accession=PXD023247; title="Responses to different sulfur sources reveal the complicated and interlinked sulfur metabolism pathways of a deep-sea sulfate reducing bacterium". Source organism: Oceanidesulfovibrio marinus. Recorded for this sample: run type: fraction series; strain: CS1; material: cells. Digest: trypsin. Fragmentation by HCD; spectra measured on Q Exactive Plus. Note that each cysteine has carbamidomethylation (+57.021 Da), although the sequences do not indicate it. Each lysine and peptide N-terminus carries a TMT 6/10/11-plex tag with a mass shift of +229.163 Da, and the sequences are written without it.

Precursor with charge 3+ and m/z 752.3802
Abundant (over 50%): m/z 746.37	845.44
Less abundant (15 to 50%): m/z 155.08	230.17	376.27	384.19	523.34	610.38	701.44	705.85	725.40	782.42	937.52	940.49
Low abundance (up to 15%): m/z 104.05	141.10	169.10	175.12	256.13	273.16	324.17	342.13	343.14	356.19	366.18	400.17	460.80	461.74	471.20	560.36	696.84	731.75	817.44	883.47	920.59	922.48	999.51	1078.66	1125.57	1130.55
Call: VCAGEVPGMGGAGTGN[Deamidated]SFK [99%]
Bonds covered: 11 of 18
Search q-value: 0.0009
Order taken from the database: V1-E5, P7-G8, G10-A12
Assignments:
mz,ion
845.44,b6
746.37,b5
610.38,y3
782.42,y5
376.27,y1
523.34,y2
155.08,internal PG
705.85,y13^2
940.49,y7
725.40,y4
230.17,intact tag
999.51,b8
696.84,y13-18^2
400.17,internal PGMGG
471.20,internal PGMGGA
817.44,a6
343.14,internal PGMG
461.74,y7-18^2
104.05,Imm-M
883.47,y6
1130.55,b9
922.48,y7-18
1125.57,y10